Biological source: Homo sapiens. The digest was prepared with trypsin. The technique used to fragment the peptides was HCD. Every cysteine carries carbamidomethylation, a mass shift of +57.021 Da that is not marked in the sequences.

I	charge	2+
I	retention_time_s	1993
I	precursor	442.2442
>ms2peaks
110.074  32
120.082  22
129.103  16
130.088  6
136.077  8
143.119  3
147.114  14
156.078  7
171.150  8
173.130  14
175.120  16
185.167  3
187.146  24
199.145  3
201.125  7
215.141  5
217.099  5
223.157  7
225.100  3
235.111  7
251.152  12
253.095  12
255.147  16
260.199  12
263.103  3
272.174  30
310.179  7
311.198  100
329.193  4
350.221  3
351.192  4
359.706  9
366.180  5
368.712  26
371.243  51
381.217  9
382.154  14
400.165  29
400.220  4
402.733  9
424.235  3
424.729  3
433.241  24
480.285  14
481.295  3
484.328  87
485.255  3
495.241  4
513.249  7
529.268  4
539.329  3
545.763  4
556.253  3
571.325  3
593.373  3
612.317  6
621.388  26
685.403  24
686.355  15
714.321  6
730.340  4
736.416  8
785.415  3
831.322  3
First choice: FN(deam)HLVPR
Match confidence: 99%
Could also be: none found
Modified residues: deamidation on N2 | Chemical formula: C41H62N12O10 | Calculated mass: 882.4712 Da | Intensity explained: 66% | Taxon: Homo sapiens | Observed mass: 882.474 Da
Assignments: y1 at 175.120 | y2 at 272.174 | y3 at 371.243 | y4 at 484.328 | y5 at 621.388 | y5^2+ at 311.198 | y6 at 736.416 | y6^2+ at 368.712 | b2 at 263.103 | b3 at 400.165 | b4 at 513.249 | b5 at 612.317 | y2-NH3 at 255.147 | b3-H2O at 382.154 | b4-H2O at 495.241 | a2 at 235.111 | a4 at 485.255 | p-H2O^2+ at 433.241 | int. HL-CO at 223.157 | int. N(deam)H-CO at 225.100 | int. HL at 251.152 | int. N(deam)H at 253.095 | int. HLV at 350.221 | int. N(deam)HL at 366.180 | imm(H) at 110.074 | imm(F) at 120.082